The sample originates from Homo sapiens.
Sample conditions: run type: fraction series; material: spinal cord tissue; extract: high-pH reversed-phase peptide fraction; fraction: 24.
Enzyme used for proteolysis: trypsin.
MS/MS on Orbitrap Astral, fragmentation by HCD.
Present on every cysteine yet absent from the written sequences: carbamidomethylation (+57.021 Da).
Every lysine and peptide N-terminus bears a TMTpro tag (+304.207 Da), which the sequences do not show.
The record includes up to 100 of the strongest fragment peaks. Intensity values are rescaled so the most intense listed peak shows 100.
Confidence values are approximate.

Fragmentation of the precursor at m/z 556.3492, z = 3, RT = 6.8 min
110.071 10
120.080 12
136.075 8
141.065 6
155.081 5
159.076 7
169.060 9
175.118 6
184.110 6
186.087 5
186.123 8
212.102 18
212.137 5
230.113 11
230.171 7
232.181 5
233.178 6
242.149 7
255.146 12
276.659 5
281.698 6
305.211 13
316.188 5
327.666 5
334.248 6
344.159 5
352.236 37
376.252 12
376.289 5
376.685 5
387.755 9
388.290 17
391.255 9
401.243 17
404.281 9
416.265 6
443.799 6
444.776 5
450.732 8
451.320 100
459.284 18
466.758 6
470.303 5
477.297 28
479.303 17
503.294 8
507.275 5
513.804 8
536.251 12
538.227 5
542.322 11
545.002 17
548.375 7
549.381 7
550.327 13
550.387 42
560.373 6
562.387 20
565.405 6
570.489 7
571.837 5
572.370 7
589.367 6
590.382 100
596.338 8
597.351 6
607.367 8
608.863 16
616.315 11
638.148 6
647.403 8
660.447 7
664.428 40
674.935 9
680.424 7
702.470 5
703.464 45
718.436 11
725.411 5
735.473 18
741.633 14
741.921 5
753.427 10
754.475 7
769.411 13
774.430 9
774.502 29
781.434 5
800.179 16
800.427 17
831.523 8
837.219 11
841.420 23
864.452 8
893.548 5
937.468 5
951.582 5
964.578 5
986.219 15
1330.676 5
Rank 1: ATILAGTANVK
Confidence: very high
Chemical formula: C62[13C]14H133N15[15N]4O21
Calculated monoisotopic mass: 1666.0275 Da
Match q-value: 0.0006
Species: Homo sapiens
Neutral mass: 1666.026 Da
Assignments:
451.320 → y1
590.382 → b3
703.464 → b4
550.387 → y2
664.428 → y3
774.502 → b5
477.297 → b2
562.387 → a3
459.284 → b2-H2O
212.102 → AGT-H2O internal
735.473 → y4
305.211 → whole tag
376.252 → b1
718.436 → y4-NH3
230.113 → AGT internal
831.523 → b6
647.403 → y3-NH3
159.076 → GT internal
572.370 → b3-H2O
242.149 → LAG internal
141.065 → GT-H2O internal
186.087 → AN internal
893.548 → y6
964.578 → y7